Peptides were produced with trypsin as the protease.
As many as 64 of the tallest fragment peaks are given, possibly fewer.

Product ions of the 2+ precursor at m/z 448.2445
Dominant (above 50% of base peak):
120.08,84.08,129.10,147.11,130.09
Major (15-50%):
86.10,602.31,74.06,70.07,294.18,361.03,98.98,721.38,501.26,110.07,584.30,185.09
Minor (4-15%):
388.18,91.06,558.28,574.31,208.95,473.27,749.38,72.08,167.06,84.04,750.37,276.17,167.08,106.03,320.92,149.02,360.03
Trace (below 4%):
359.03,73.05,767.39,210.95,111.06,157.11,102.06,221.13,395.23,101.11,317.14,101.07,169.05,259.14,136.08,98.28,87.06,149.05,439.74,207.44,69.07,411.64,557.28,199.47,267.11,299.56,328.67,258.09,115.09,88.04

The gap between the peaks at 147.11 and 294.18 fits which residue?
A residue mass of 147.07, that of phenylalanine (F), matches the observed gap of 147.07.

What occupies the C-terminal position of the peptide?
Lysine (K).

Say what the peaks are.
- imm T, 74.06
- imm K-NH3, 84.08
- imm L/I, 86.10
- imm K, 101.11
- imm F, 120.08
- y1-H2O+, 129.10
- y1-NH3+, 130.09
- y1+, 147.11
- y2-H2O+, 276.17
- y2+, 294.18
- b2+, 317.14
- b3+, 388.18
- y3+, 395.23
- a4+, 473.27
- b4+, 501.26
- a5+, 574.31
- b5-H2O+, 584.30
- b5+, 602.31
- a6+, 721.38
- b6+, 749.38

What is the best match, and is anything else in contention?
* RC[Carbamidomethyl]ALTFK, 0.99

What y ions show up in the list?
y1, y2 and y3.